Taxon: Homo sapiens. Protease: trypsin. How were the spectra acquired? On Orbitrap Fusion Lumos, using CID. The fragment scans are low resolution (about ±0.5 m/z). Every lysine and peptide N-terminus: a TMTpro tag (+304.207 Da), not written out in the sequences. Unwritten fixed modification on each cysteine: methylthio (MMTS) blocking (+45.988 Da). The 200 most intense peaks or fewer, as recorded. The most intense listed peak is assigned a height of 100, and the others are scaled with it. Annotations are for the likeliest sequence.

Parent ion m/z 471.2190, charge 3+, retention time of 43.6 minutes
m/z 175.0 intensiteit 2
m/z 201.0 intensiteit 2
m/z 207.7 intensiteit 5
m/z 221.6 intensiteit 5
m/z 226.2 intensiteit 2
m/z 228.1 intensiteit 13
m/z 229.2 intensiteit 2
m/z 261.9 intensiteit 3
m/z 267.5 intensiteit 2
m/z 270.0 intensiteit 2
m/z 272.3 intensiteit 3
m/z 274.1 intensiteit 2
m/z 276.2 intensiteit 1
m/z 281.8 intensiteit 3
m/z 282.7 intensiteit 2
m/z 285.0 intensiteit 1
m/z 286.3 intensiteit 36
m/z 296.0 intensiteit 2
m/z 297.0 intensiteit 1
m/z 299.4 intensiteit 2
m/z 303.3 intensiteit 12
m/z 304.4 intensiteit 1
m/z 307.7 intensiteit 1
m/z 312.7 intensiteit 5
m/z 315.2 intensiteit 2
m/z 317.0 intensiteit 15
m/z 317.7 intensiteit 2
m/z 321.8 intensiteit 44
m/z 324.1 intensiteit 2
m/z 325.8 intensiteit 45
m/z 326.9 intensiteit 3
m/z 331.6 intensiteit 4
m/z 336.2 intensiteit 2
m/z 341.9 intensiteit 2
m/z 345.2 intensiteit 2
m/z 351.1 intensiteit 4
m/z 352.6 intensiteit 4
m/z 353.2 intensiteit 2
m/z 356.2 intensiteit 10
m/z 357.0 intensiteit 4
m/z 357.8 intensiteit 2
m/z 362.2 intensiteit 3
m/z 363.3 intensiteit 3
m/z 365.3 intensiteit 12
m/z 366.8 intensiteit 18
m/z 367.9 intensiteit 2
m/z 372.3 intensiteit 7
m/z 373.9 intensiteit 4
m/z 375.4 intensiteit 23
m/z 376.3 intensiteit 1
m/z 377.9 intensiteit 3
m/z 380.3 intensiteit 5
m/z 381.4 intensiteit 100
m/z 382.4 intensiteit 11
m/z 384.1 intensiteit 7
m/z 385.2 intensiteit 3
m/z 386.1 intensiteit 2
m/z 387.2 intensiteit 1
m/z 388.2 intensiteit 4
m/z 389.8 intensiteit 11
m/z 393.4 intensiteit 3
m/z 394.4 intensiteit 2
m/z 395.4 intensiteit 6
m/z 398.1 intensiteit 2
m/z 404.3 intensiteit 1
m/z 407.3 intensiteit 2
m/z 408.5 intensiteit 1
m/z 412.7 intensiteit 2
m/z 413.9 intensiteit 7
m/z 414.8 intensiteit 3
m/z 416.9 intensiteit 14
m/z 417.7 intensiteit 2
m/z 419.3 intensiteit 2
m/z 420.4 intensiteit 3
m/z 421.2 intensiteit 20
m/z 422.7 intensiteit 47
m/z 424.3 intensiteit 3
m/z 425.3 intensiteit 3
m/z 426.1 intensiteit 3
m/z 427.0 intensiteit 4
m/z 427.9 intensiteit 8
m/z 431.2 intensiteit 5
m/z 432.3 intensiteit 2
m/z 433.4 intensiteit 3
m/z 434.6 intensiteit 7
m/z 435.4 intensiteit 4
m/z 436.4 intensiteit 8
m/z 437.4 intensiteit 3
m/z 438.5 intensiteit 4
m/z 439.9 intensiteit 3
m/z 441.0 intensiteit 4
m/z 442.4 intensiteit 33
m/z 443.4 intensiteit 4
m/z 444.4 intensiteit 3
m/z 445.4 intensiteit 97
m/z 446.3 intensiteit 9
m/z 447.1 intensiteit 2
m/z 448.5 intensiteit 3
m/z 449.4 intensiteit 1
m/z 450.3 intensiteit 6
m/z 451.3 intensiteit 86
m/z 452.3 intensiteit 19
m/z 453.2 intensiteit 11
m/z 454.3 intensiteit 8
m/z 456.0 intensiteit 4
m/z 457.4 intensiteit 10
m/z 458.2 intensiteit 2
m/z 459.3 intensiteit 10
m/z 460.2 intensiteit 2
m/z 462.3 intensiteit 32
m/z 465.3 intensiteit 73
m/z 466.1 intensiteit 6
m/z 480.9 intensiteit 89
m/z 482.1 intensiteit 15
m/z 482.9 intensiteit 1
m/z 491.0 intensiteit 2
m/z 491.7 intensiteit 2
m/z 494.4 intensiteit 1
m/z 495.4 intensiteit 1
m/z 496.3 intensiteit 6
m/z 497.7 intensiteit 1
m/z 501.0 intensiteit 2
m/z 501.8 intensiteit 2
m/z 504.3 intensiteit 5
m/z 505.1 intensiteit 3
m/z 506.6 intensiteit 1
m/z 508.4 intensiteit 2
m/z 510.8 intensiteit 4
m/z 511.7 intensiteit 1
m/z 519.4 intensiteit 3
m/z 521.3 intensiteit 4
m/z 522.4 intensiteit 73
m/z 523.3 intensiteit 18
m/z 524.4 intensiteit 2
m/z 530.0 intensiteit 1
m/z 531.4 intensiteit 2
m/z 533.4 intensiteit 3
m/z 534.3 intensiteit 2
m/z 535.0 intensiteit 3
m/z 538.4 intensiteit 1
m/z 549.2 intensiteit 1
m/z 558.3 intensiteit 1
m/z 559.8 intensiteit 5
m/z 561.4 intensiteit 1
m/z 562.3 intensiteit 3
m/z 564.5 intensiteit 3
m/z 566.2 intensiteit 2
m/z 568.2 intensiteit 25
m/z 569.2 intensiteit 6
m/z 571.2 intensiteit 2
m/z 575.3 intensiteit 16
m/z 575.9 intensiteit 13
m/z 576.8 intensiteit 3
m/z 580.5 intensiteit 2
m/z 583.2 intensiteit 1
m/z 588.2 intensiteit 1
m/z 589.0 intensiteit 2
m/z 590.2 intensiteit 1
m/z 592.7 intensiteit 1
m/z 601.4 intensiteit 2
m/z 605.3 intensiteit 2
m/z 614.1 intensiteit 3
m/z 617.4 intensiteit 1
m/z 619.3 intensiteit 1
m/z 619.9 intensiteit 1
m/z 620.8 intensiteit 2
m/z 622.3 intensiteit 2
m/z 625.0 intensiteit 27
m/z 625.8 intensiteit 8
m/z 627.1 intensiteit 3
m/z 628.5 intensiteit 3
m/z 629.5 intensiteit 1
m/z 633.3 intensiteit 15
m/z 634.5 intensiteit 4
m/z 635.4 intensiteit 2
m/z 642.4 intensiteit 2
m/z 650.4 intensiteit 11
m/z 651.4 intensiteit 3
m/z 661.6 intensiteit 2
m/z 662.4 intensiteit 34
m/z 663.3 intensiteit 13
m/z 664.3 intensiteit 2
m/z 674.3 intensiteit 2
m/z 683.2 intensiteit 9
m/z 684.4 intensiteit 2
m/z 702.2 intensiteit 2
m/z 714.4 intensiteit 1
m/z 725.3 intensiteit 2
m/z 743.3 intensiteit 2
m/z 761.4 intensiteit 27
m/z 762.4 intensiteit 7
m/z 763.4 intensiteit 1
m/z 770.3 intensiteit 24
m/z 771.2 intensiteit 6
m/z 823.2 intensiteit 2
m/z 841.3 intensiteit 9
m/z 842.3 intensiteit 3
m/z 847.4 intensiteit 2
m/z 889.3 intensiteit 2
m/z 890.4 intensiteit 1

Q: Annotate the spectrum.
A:
  568.2 y4
  683.2 y5
  770.3 y6
  841.3 y7
  442.4 b1
  286.3 b2(2+)
  321.8 b3(2+)
  365.3 b4(2+)
  422.7 b5(2+)
  356.2 b4-H2O(2+)
  421.2 y3 or y7(2+)
  465.3 parent-H2O(3+)
  443.4 b1 13C
  569.2 y4 13C
  684.4 y5 13C
  771.2 y6 13C
  842.3 y7 13C

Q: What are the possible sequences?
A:
1) HEASDFPCR: very likely

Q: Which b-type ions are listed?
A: b1, b2, b3, b4 and b5.

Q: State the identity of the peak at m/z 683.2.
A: At m/z 683.2 the ion is y5, which denotes the last 5 residues (DFPCR), charge 1+.

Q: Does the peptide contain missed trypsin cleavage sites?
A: No.

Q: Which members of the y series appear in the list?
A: y4, y5, y6 and y7.